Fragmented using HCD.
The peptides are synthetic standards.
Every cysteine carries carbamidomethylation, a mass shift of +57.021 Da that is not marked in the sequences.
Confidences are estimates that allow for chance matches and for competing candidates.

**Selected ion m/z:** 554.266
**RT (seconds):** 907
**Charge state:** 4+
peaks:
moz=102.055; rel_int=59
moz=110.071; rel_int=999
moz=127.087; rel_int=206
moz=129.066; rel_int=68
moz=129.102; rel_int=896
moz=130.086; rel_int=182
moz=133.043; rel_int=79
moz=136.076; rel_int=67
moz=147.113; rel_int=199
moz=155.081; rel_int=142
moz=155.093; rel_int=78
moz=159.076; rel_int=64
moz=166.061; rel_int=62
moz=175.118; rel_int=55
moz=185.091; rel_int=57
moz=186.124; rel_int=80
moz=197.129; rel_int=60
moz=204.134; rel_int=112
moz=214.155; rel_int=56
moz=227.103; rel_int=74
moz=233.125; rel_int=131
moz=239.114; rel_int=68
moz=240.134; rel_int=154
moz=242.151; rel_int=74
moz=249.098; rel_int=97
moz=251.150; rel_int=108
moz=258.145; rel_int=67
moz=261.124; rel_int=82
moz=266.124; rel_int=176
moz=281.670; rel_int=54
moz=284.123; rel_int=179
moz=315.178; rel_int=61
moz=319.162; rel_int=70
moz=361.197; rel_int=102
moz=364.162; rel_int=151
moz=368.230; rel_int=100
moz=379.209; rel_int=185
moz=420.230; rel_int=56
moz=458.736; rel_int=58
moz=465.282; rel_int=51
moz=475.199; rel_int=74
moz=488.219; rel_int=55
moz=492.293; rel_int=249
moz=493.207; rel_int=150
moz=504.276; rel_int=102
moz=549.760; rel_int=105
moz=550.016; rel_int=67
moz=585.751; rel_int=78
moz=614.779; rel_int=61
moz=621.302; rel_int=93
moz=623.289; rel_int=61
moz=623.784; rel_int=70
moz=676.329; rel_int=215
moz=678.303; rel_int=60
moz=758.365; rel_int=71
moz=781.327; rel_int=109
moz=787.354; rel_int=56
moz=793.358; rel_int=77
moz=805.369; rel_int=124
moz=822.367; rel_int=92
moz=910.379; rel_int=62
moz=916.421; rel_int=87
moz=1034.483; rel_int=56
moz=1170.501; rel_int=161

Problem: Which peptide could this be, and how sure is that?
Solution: HQLIHTGEKPYECKECGK
How sure: confident

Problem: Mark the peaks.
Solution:
H immonium	110.071
y1-H2O+	129.102
b4+	492.293
y1+	147.113
b3+	379.209
y1-NH3+	130.086
b2+	266.124
y9+	1170.501
internal-EK-H2O	240.134
y3+	364.162
y4+	493.207
y2+	204.134
y6+	781.327
internal-IH	251.150
precursor-H2O++++	549.760
b3-H2O+	361.197
b2-NH3+	249.098
y5+	621.302
internal-PY	261.124
y2-H2O+	186.124
C(cam) immonium	133.043
y9++	585.751
y13++	793.358
internal-QL	242.151
y4-H2O+	475.199
internal-HT	239.114
precursor-NH3++++	550.016
Y immonium	136.076
internal-EK	258.145
internal-TG	159.076
y7+	910.379
b5++	315.178
E immonium	102.055
b8++	458.736
internal-QL-CO	214.155
b17++	1034.483
internal-LIHT	465.282